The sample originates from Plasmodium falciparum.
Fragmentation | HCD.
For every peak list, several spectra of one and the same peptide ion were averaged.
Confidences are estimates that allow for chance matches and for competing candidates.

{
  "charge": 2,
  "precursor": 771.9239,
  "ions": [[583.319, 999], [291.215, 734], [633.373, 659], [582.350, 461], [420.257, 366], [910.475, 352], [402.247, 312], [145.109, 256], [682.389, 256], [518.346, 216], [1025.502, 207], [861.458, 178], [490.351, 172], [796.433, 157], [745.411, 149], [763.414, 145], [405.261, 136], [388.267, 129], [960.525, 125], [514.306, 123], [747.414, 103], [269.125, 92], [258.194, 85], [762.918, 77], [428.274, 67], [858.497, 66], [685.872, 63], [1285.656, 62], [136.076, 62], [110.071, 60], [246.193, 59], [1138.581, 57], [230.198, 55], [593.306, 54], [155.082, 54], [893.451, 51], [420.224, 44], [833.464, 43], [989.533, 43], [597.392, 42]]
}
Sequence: [iTRAQ4plex]-IFIDNNVYEK[iTRAQ4plex]
Confidence: high
Monoisotopic mass: 1541.8333 Da; Intensity explained: 80%
Fragment annotation:
583.319	y3
291.215	y1
633.373	b4
420.257	y2
910.475	y6
402.247	y2-H2O
145.109	whole tag
682.389	y4
518.346	b3
1025.502	y7
861.458	b6
490.351	a3
796.433	y5
763.414	precursor-NH3++
405.261	b2
960.525	b7
747.414	b5
258.194	b1
762.918	precursor-H2O++
1285.656	y9
136.076	Imm-Y
1138.581	y8
230.198	a1
893.451	y6-NH3
833.464	a6